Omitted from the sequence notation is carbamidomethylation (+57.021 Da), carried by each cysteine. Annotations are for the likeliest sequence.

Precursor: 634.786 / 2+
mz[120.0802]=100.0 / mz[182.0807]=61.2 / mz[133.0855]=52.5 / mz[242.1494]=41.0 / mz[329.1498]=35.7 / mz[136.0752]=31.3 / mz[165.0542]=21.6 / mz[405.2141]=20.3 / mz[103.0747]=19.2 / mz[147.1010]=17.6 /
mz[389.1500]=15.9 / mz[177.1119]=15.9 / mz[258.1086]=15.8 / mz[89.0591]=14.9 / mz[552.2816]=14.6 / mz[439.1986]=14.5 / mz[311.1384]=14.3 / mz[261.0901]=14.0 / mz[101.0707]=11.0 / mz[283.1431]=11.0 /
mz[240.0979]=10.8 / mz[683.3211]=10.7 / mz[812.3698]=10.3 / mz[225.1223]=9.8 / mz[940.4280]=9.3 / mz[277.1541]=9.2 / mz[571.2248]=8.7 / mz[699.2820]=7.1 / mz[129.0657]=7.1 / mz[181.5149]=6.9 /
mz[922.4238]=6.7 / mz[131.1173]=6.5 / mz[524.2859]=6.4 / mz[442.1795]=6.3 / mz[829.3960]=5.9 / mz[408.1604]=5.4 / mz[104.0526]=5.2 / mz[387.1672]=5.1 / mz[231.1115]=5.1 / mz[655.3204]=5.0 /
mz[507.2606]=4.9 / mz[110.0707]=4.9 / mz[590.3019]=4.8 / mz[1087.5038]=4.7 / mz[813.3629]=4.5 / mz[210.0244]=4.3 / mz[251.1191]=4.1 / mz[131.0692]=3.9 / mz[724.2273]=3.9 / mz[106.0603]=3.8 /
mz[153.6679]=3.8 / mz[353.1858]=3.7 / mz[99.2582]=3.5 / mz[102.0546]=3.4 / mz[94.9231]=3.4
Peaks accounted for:
| m/z | ion |
|---|---|
| 182.0807 | y1+ +Y |
| 329.1498 | y2+ +F |
| 242.1494 | b2+ +LQ |
| 405.2141 | b3+ +Y |
| 552.2816 | b4+ +F |
| 683.3211 | b5+ +M |
| 812.3698 | b6+ +E |
| 940.4280 | b7+ +Q |
| 1087.5038 | b8+ +F |
| 311.1384 | y2-H2O+ |
| 439.1986 | y3-H2O+ |
| 699.2820 | y5-H2O+ |
| 225.1223 | b2-NH3+ |
| 922.4238 | b7-H2O+ |
| 524.2859 | a4+ |
| 240.0979 | internal EQ-H2O |
| 258.1086 | internal EQ |
| 261.0901 | internal ME |
| 389.1500 | internal MEQ |
| 408.1604 | internal FME |
| 442.1795 | internal YFM |
| 571.2248 | internal YFME |
| 101.0707 | Imm-Q |
| 102.0546 | Imm-E |
| 104.0526 | Imm-M |
| 120.0802 | Imm-F |
| 136.0752 | Imm-Y |
Peptide candidates: {"LQYFMEQFY": 0.99}
Modified residues: none
Formula: C62H81N11O16S
Theoretical neutral mass: 1267.5583 Da
Intensity explained: 66%
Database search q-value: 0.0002
Protein: DNA-dependent protein kinase catalytic subunit (PRKDC, P78527)
Position in protein: 338-346
Species: Homo sapiens

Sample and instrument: Sample: Homo sapiens. Proteins were subjected to digestion with trypsin. Instrument = Orbitrap Eclipse.